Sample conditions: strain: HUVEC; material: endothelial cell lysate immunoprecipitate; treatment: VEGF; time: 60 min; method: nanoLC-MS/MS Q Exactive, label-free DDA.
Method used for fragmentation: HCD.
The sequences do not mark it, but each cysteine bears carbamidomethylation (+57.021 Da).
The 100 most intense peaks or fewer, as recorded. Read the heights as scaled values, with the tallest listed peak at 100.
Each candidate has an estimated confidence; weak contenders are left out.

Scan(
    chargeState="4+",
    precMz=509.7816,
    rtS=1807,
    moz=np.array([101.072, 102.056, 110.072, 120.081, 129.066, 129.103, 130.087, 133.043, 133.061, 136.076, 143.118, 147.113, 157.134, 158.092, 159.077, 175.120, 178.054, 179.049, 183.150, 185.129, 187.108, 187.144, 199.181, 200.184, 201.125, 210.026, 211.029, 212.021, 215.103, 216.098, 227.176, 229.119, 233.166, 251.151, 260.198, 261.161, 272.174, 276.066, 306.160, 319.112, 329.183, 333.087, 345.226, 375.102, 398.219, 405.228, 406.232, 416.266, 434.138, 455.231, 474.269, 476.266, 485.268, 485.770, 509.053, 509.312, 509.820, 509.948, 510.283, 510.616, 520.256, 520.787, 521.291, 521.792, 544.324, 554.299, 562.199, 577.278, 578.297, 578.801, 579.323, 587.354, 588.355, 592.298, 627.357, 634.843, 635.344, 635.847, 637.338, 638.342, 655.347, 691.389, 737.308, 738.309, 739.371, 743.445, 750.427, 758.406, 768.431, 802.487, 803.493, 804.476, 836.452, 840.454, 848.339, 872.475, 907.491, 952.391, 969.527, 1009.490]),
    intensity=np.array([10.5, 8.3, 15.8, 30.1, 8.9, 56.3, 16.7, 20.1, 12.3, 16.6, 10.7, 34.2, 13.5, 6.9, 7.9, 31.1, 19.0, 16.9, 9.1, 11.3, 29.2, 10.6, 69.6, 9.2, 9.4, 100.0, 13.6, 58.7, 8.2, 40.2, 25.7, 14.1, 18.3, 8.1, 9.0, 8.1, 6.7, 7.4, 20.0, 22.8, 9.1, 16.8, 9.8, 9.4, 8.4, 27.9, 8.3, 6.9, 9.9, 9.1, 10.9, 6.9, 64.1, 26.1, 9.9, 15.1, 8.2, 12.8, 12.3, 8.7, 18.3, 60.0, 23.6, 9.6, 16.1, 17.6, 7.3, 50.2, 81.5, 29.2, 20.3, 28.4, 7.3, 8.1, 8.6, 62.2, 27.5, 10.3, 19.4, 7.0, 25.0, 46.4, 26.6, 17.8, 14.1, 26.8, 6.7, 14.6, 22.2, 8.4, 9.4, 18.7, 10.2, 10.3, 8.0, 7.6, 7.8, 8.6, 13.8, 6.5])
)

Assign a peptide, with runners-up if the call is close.
KYYVTIIDAPGHRDFIK, very high

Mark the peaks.
y1 = 147.113 | y2 = 260.198 | y7 = 872.475 | y8 = 969.527 | y8++ = 485.268 | y9++ = 520.787 | y10++ = 578.297 | y11++ = 634.843 | y12++ = 691.389 | b3 = 455.231 | b4 = 554.299 | b5 = 655.347 | b6 = 768.431 | y1-H2O = 129.103 | y1-NH3 = 130.087 | y8-H2O++ = 476.266 | b5-H2O = 637.338 | b6-H2O = 750.427 | imm(H) = 110.072 | imm(F) = 120.081 | imm(Y) = 136.076 | y8++ isotope = 485.770 | y9++ isotope = 521.291 | y9++ 2nd isotope = 521.792 | y10++ isotope = 578.801 | y11++ isotope = 635.344 | y11++ 2nd isotope = 635.847 | b5-H2O isotope = 638.342

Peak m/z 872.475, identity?
The signal at m/z 872.475 is annotated y7: the last 7 residues (GHRDFIK), charge 1+.

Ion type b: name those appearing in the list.
b3, b4, b5 and b6.